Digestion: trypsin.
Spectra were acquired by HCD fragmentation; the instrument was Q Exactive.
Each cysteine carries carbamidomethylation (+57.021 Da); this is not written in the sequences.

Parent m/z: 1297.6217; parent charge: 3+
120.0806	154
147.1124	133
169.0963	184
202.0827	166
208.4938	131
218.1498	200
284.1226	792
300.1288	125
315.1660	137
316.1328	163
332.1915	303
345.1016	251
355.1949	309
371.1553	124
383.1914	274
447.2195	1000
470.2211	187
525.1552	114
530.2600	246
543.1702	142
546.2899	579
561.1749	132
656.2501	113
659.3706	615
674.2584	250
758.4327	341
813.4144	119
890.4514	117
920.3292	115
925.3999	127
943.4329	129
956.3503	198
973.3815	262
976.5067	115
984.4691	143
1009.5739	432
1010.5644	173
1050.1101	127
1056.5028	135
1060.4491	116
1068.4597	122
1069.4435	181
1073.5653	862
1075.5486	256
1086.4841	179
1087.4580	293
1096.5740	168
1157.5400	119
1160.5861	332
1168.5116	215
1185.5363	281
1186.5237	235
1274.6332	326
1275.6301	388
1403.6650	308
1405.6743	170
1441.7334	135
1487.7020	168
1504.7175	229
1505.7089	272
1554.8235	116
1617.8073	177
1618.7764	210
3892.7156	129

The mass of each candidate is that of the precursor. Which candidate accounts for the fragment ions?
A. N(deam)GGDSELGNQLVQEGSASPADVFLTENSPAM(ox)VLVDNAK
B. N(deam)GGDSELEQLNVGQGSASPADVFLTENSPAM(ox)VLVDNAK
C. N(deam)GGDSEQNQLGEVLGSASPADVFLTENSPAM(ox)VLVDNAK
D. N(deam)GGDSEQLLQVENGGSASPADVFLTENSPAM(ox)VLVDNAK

A

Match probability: 0.90
Peak labels: 147.11: y1 | 218.15: y2 | 332.19: y3 | 447.22: y4 | 546.29: y5 | 659.37: y6 | 758.43: y7 | 976.51: y9 | 1073.57: y10 | 1160.59: y11 | 1274.63: y12 | 1403.67: y13 | 1504.72: y14 | 1617.81: y15 | 345.10: b4 | 561.17: b6 | 674.26: b7 | 973.38: b10 | 1086.48: b11 | 1185.54: b12 | 315.17: y3-NH3 | 1487.70: y14-NH3 | 543.17: b6-H2O | 656.25: b7-H2O | 956.35: b10-NH3 | 1068.46: b11-H2O | 1069.44: b11-NH3 | 1168.51: b12-NH3 | 202.08: a3 | 1157.54: a12 | 169.10: internal PA | 284.12: internal PAD | 300.13: internal GNQ | 316.13: internal PAM(ox) | 371.16: internal SPAD | 383.19: internal PADV | 530.26: internal PADVF | 120.08: imm F | 1275.63: y12 M+1 | 1505.71: y14 M+1